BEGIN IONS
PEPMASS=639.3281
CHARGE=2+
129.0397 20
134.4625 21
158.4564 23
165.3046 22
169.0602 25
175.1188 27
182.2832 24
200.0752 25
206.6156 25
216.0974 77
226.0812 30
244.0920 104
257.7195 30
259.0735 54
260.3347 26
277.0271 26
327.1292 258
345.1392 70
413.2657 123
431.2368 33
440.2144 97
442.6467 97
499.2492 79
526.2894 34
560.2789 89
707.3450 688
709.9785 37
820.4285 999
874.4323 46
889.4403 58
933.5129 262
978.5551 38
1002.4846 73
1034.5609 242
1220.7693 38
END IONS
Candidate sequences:
1. NETILFEQQR - 99%
PTMs: none; Elemental formula: C55H88N16O19; Calculated monoisotopic mass: 1276.6412 Da; Mass error: +0.4 ppm; Bonds covered: 7 of 9; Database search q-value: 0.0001; Protein: ATP synthase subunit b, chloroplastic (atpF, P56759); Protein positions: 126-135; Taxon: Arabidopsis thaliana; Residues whose order the peaks leave open: N1-E2
Annotated peaks:
- 175.1188: y1
- 216.0974: a2
- 226.0812: b2-H2O
- 244.0920: b2
- 327.1292: b3-H2O
- 345.1392: b3
- 431.2368: y3
- 440.2144: b4-H2O
- 560.2789: y4
- 707.3450: y5
- 820.4285: y6
- 933.5129: y7
- 1034.5609: y8

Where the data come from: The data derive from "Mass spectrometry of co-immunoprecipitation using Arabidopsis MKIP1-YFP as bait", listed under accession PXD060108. Species of origin: Arabidopsis thaliana. Conditions of this sample: strain: Col-0; extract: anti-YFP co-immunoprecipitate. Digest: trypsin. The spectra were recorded on Q Exactive. Fragment peaks have been charge-reduced to 1+ wherever their charge could be determined.